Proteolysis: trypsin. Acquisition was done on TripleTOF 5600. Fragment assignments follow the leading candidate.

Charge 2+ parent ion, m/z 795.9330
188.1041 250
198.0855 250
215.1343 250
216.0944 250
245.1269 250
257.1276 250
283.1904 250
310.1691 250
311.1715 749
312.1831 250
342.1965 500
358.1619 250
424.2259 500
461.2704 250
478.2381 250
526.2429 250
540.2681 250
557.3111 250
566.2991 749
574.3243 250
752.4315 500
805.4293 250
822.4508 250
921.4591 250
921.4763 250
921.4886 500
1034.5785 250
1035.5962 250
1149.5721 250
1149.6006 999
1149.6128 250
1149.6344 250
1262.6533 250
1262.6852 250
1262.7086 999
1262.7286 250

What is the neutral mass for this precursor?
1589.851 Da, i.e. (m/z − 1.00728) × 2.

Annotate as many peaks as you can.
424.23 -> y3 +NYK, 566.30 -> y5 +AA, 921.48 -> y8 +VQQ, 1034.58 -> y9 +I, 1149.60 -> y10 +D, 1262.69 -> y11 +L, 216.09 -> b2 +NT, 478.24 -> y4-NH3, 198.09 -> b2-H2O, 311.17 -> b3-H2O, 540.27 -> b5-NH3, 752.43 -> b7-NH3, 1149.63 -> b11-H2O, 188.10 -> a2, 257.13 -> internal QQ

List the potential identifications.
  NTILDIVQQAANYK	firm, 99%

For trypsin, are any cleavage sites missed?
Missed cleavages: none.

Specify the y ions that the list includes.
y3, y5, y8, y9, y10 and y11.

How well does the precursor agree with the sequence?
theoretical_mz=795.9279; error=+6.4 ppm.